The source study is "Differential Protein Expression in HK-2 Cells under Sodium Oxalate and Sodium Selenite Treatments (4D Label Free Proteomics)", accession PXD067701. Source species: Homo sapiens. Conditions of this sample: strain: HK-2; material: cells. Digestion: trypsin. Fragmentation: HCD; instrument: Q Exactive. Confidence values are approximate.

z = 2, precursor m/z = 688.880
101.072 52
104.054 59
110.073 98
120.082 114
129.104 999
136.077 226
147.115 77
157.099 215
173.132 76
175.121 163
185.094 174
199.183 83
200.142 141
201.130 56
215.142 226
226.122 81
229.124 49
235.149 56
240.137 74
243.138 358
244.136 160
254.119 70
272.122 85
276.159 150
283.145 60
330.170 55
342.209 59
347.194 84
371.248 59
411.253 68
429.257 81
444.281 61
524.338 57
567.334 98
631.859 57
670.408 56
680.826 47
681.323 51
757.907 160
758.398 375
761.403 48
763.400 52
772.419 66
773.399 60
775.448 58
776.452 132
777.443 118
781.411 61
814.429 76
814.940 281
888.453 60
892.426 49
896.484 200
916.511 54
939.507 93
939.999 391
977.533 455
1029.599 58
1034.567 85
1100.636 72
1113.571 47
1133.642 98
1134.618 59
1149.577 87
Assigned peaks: 101.072 -> imm(Q), 120.082 -> imm(F), 129.104 -> a2, 157.099 -> b2, 175.121 -> y1, 254.119 -> b3-H2O, 763.400 -> y6-H2O, 781.411 -> y6, 977.533 -> y8
Interpretation: VGDKPVFSFQPR
Chance of being right: 75%
Other candidates: other (prob. 25%)